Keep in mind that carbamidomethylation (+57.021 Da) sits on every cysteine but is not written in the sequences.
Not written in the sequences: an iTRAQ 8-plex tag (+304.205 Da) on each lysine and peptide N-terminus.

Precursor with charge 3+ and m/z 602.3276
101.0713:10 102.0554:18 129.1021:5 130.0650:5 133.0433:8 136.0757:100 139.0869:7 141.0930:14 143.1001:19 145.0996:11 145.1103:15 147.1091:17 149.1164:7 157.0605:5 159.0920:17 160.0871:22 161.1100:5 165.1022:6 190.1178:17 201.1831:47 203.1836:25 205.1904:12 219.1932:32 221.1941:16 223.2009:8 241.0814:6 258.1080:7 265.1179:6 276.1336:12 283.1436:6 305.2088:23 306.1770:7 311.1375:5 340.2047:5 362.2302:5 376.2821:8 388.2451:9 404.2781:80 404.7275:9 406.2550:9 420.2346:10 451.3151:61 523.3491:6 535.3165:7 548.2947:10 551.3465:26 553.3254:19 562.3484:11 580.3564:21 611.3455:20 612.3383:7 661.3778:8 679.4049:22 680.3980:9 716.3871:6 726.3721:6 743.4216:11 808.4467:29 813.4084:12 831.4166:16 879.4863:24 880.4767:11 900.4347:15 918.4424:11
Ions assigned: 451.3151: y1 +K, 611.3455: y2 +C, 306.1770: y2++, 726.3721: y3 +N[Deamidated], 813.4084: y4 +S, 404.2781: b1 +V, 551.3465: b2 +F, 679.4049: b3 +Q, 808.4467: b4 +E, 879.4863: b5 +A, 376.2821: a1, 523.3491: a2, 101.0713: Q immonium, 102.0554: E immonium, 133.0433: C(cam) immonium, 305.2088: whole tag
First choice: VFQEALSN[Deamidated]CK
Match confidence: near certain
Alternatives: none found
Modifications: deamidation on N8
Formula: C65[13C]14H129N19[15N]2O24S
Monoisotopic mass: 1803.9650 Da
Mass error: -2.3 ppm
Bond coverage: 9 of 9
Species: Microcystis aeruginosa
Precursor neutral mass: 1803.961 Da
Residues whose order the peaks leave open: none

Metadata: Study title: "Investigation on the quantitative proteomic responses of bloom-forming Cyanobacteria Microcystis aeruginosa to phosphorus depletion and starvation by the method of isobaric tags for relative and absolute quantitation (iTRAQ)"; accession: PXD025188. Taxonomy: Microcystis aeruginosa. Experimental condition: strain: FACHB-905; material: cells; medium: BG-11 with varied phosphorus; time: 7 days; mixed conditions: phosphorus 5.4 mg/L (2 replicates), 0.054 mg/L (3 replicates), 0 mg/L (3 replicates); fraction: SCX fraction 7. Digestion: trypsin. How were the spectra acquired? On Q Exactive HF, using HCD.